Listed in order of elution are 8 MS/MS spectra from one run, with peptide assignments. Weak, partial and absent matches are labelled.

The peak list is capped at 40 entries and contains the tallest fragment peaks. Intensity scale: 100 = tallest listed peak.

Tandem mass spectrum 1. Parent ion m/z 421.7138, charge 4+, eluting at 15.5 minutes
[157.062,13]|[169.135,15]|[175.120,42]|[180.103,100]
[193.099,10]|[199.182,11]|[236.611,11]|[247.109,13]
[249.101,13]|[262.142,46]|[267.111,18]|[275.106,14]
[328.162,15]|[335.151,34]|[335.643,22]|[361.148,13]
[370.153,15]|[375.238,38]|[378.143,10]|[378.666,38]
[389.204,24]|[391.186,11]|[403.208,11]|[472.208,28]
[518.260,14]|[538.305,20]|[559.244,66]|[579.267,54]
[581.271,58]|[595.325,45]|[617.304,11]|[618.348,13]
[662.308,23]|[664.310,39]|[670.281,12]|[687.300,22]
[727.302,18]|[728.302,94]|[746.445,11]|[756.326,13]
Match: HEEK(cam)KDQHGYISR 25%; else HEEKKDQH(cam)GYISR 25%; else HEEKK(cam)DQHGYISR 20%
Explained peaks, taking the likeliest candidate:
[157.062,13] "?"|[169.135,15] "?"|[175.120,42] "y(1)"|[180.103,100] "?"
[193.099,10] "?"|[199.182,11] "?"|[236.611,11] "?"|[247.109,13] "?"
[249.101,13] "b(2)-18"|[262.142,46] "?"|[267.111,18] "b(2)"|[275.106,14] "?"
[328.162,15] "?"|[335.151,34] "?"|[335.643,22] "?"|[361.148,13] "?"
[370.153,15] "?"|[375.238,38] "y(3)"|[378.143,10] "b(3)-18"|[378.666,38] "?"
[389.204,24] "?"|[391.186,11] "?"|[403.208,11] "?"|[472.208,28] "?"
[518.260,14] "?"|[538.305,20] "y(4)"|[559.244,66] "?"|[579.267,54] "?"
[581.271,58] "b(4)"|[595.325,45] "y(5)"|[617.304,11] "?"|[618.348,13] "?"
[662.308,23] "?"|[664.310,39] "?"|[670.281,12] "?"|[687.300,22] "?"
[727.302,18] "?"|[728.302,94] "?"|[746.445,11] "?"|[756.326,13] "?"

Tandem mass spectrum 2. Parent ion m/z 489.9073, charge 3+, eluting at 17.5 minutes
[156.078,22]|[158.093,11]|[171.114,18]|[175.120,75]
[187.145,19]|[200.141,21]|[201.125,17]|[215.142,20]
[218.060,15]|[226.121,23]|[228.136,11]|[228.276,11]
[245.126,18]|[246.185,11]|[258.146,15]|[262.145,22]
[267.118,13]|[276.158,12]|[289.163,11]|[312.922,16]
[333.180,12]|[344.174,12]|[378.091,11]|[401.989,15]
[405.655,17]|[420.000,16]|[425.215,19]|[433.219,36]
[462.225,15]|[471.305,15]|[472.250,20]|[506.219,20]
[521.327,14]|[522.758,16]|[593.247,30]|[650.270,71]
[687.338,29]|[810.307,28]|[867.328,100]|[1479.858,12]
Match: KMYKDNPQEGEK selected as M+1 90%
Bond coverage: 5 of 11 | From protein: 3-hydroxyacyl-CoA dehydrogenase (3HCD, E9NYX5) | Organism: Bombyx mori
Explained peaks:
[156.078,22] "?"|[158.093,11] "?"|[171.114,18] "?"|[175.120,75] "?"
[187.145,19] "?"|[200.141,21] "?"|[201.125,17] "?"|[215.142,20] "?"
[218.060,15] "?"|[226.121,23] "?"|[228.136,11] "?"|[228.276,11] "?"
[245.126,18] "?"|[246.185,11] "?"|[258.146,15] "y(2)-18"|[262.145,22] "?"
[267.118,13] "?"|[276.158,12] "y(2)"|[289.163,11] "?"|[312.922,16] "?"
[333.180,12] "y(3)"|[344.174,12] "y(6)^2"|[378.091,11] "?"|[401.989,15] "?"
[405.655,17] "?"|[420.000,16] "?"|[425.215,19] "?"|[433.219,36] "?"
[462.225,15] "y(4)"|[471.305,15] "?"|[472.250,20] "?"|[506.219,20] "?"
[521.327,14] "?"|[522.758,16] "y(9)^2"|[593.247,30] "?"|[650.270,71] "?"
[687.338,29] "y(6)"|[810.307,28] "?"|[867.328,100] "?"|[1479.858,12] "?"

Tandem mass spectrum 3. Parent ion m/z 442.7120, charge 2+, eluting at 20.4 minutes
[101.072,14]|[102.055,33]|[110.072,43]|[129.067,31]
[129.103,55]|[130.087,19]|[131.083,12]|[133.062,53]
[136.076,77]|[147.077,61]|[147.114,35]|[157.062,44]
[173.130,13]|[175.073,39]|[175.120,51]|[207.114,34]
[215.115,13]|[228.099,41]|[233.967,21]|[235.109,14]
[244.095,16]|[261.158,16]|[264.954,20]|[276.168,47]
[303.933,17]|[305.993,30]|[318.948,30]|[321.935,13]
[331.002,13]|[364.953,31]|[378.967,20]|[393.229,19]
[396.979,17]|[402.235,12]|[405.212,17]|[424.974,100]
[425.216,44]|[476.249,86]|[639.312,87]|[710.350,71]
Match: SSAYAETR 99%
Bond coverage: 6 of 7 | Termini: one end was not made by the enzyme
Explained peaks:
[101.072,14] "?"|[102.055,33] "immonium E"|[110.072,43] "?"|[129.067,31] "?"
[129.103,55] "?"|[130.087,19] "?"|[131.083,12] "?"|[133.062,53] "?"
[136.076,77] "immonium Y"|[147.077,61] "a(2)"|[147.114,35] "?"|[157.062,44] "b(2)-18"
[173.130,13] "?"|[175.073,39] "b(2)"|[175.120,51] "y(1)"|[207.114,34] "internal AY-28"
[215.115,13] "?"|[228.099,41] "b(3)-18"|[233.967,21] "?"|[235.109,14] "internal AY"
[244.095,16] "?"|[261.158,16] "?"|[264.954,20] "?"|[276.168,47] "y(2)"
[303.933,17] "?"|[305.993,30] "?"|[318.948,30] "?"|[321.935,13] "?"
[331.002,13] "?"|[364.953,31] "?"|[378.967,20] "?"|[393.229,19] "?"
[396.979,17] "?"|[402.235,12] "?"|[405.212,17] "y(3)"|[424.974,100] "?"
[425.216,44] "?"|[476.249,86] "y(4)"|[639.312,87] "y(5)"|[710.350,71] "y(6)"

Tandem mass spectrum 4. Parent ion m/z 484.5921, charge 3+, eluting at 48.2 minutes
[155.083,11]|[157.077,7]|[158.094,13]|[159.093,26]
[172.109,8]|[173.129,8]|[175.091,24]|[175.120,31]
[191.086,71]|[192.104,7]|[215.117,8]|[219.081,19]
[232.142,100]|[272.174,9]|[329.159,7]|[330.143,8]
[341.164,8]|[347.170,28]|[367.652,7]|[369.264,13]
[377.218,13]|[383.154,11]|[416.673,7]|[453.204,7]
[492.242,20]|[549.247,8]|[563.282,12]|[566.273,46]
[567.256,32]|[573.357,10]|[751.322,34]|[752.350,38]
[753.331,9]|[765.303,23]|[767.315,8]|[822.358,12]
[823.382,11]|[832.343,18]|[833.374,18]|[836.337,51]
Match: RVIFGTNTADTTR 90%
Bond coverage: 6 of 12 | From protein: Low molecular mass lipoprotein 4 (LP4, Q00801) | Organism: Bombyx mori | Termini: one end was not made by the enzyme
Explained peaks:
[155.083,11] "?"|[157.077,7] "?"|[158.094,13] "y(1)-17"|[159.093,26] "?"
[172.109,8] "?"|[173.129,8] "?"|[175.091,24] "?"|[175.120,31] "y(1)"
[191.086,71] "?"|[192.104,7] "?"|[215.117,8] "?"|[219.081,19] "?"
[232.142,100] "?"|[272.174,9] "?"|[329.159,7] "?"|[330.143,8] "?"
[341.164,8] "?"|[347.170,28] "?"|[367.652,7] "?"|[369.264,13] "b(3)"
[377.218,13] "y(3)"|[383.154,11] "?"|[416.673,7] "?"|[453.204,7] "?"
[492.242,20] "y(4)"|[549.247,8] "?"|[563.282,12] "y(5)"|[566.273,46] "?"
[567.256,32] "?"|[573.357,10] "b(5)"|[751.322,34] "?"|[752.350,38] "?"
[753.331,9] "?"|[765.303,23] "?"|[767.315,8] "?"|[822.358,12] "?"
[823.382,11] "?"|[832.343,18] "?"|[833.374,18] "?"|[836.337,51] "?"

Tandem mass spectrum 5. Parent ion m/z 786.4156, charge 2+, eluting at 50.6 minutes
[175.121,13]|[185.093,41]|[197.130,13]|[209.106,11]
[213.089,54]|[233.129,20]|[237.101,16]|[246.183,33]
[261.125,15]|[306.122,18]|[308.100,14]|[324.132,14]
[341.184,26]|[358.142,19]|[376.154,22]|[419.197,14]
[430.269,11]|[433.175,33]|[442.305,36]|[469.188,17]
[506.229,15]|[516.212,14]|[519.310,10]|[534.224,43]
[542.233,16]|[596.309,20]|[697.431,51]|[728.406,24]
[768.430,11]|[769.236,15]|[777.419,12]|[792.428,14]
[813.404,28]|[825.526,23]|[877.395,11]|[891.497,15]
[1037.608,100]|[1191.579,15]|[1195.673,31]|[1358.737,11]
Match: DPYGTPDKPGTPVVK selected as M+1 99%
Bond coverage: 9 of 14
Explained peaks:
[175.121,13] "?"|[185.093,41] "a(2)"|[197.130,13] "internal PV"|[209.106,11] "?"
[213.089,54] "b(2)"|[233.129,20] "internal PY-28"|[237.101,16] "?"|[246.183,33] "y(2)"
[261.125,15] "internal PY"|[306.122,18] "?"|[308.100,14] "?"|[324.132,14] "?"
[341.184,26] "internal PDK"|[358.142,19] "b(3)-18"|[376.154,22] "b(3)"|[419.197,14] "internal PYGT"
[430.269,11] "?"|[433.175,33] "b(4)"|[442.305,36] "y(4)"|[469.188,17] "?"
[506.229,15] "b(10)-17^2"|[516.212,14] "b(5)-18"|[519.310,10] "y(10)^2"|[534.224,43] "b(5)"
[542.233,16] "?"|[596.309,20] "internal PDKPGT"|[697.431,51] "y(7)"|[728.406,24] "y(14)^2"
[768.430,11] "?"|[769.236,15] "?"|[777.419,12] "?"|[792.428,14] "?"
[813.404,28] "?"|[825.526,23] "y(8)"|[877.395,11] "?"|[891.497,15] "?"
[1037.608,100] "y(10)"|[1191.579,15] "?"|[1195.673,31] "y(12)"|[1358.737,11] "y(13)"

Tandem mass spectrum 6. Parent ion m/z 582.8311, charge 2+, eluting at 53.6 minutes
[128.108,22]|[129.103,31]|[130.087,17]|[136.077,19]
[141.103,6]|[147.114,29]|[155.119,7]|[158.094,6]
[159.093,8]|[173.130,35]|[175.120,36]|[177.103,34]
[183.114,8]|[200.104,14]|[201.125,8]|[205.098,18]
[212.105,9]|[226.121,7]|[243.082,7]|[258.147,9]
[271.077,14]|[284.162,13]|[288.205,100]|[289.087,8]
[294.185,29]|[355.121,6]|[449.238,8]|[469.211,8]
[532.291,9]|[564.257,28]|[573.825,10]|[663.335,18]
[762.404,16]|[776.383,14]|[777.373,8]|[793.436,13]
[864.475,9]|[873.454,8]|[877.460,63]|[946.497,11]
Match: (ac)-LQAPGRPDLR 35%
Explained peaks:
[128.108,22] "a(1)"|[129.103,31] "?"|[130.087,17] "?"|[136.077,19] "?"
[141.103,6] "?"|[147.114,29] "?"|[155.119,7] "?"|[158.094,6] "y(1)-17"
[159.093,8] "?"|[173.130,35] "?"|[175.120,36] "y(1)"|[177.103,34] "?"
[183.114,8] "?"|[200.104,14] "?"|[201.125,8] "?"|[205.098,18] "?"
[212.105,9] "?"|[226.121,7] "?"|[243.082,7] "?"|[258.147,9] "?"
[271.077,14] "?"|[284.162,13] "b(2)"|[288.205,100] "y(2)"|[289.087,8] "?"
[294.185,29] "?"|[355.121,6] "?"|[449.238,8] "?"|[469.211,8] "?"
[532.291,9] "?"|[564.257,28] "?"|[573.825,10] "parent-18^2"|[663.335,18] "?"
[762.404,16] "?"|[776.383,14] "?"|[777.373,8] "?"|[793.436,13] "y(7)-17"
[864.475,9] "y(8)-17"|[873.454,8] "?"|[877.460,63] "b(8)"|[946.497,11] "?"

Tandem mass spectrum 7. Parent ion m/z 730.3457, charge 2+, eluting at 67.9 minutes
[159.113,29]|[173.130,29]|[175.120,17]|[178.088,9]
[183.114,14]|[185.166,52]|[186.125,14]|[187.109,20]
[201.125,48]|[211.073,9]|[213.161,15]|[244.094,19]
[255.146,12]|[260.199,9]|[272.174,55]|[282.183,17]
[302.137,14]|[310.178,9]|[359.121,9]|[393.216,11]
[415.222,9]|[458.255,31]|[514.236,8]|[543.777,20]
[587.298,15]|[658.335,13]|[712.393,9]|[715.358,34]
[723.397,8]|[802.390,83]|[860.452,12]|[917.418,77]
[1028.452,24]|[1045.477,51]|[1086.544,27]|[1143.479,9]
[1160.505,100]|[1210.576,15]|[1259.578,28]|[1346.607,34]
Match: ISVDQDSGAEWPR 99%
Bond coverage: 12 of 12 | Termini: one end was not made by the enzyme
Explained peaks:
[159.113,29] "internal SV-28"|[173.130,29] "a(2)"|[175.120,17] "y(1)"|[178.088,9] "?"
[183.114,14] "b(2)-18"|[185.166,52] "?"|[186.125,14] "?"|[187.109,20] "internal SV"
[201.125,48] "b(2)"|[211.073,9] "?"|[213.161,15] "?"|[244.094,19] "internal DQ"
[255.146,12] "y(2)-17"|[260.199,9] "?"|[272.174,55] "y(2)"|[282.183,17] "b(3)-18"
[302.137,14] "internal SVD"|[310.178,9] "?"|[359.121,9] "internal DQD"|[393.216,11] "?"
[415.222,9] "b(4)"|[458.255,31] "y(3)"|[514.236,8] "y(9)-18^2"|[543.777,20] "?"
[587.298,15] "y(4)"|[658.335,13] "y(5)"|[712.393,9] "?"|[715.358,34] "y(6)"
[723.397,8] "?"|[802.390,83] "y(7)"|[860.452,12] "?"|[917.418,77] "y(8)"
[1028.452,24] "y(9)-17"|[1045.477,51] "y(9)"|[1086.544,27] "?"|[1143.479,9] "y(10)-17"
[1160.505,100] "y(10)"|[1210.576,15] "?"|[1259.578,28] "y(11)"|[1346.607,34] "y(12)"

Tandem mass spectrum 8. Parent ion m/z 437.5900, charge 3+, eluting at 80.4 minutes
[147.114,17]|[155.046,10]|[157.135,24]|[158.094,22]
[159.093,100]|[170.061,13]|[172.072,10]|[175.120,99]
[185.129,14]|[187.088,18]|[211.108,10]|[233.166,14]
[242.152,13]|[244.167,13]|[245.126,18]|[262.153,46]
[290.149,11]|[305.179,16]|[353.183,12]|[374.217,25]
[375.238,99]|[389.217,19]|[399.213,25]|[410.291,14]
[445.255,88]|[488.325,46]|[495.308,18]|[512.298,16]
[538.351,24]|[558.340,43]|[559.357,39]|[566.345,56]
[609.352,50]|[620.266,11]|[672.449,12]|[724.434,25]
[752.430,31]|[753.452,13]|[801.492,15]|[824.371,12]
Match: GRPALAWLAAQR selected as M+1 99%
Bond coverage: 6 of 11
Explained peaks:
[147.114,17] "?"|[155.046,10] "?"|[157.135,24] "internal AL-28"|[158.094,22] "y(1)-17"
[159.093,100] "immonium W"|[170.061,13] "?"|[172.072,10] "?"|[175.120,99] "y(1)"
[185.129,14] "internal AL"|[187.088,18] "?"|[211.108,10] "?"|[233.166,14] "?"
[242.152,13] "?"|[244.167,13] "?"|[245.126,18] "?"|[262.153,46] "?"
[290.149,11] "?"|[305.179,16] "?"|[353.183,12] "?"|[374.217,25] "y(3)"
[375.238,99] "?"|[389.217,19] "?"|[399.213,25] "?"|[410.291,14] "?"
[445.255,88] "y(4)"|[488.325,46] "?"|[495.308,18] "b(5)"|[512.298,16] "?"
[538.351,24] "a(6)"|[558.340,43] "y(5)"|[559.357,39] "?"|[566.345,56] "b(6)"
[609.352,50] "?"|[620.266,11] "?"|[672.449,12] "?"|[724.434,25] "a(7)"
[752.430,31] "b(7)"|[753.452,13] "?"|[801.492,15] "?"|[824.371,12] "?"

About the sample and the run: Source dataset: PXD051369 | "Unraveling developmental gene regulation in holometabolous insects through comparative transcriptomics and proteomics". The analysed material came from Bombyx mori. Experimental condition: material: whole animal; time: egg, freshly laid (white); stage: egg. Protease for the digest: trypsin. Fragmentation was carried out by HCD, with Orbitrap Exploris 480 as the instrument.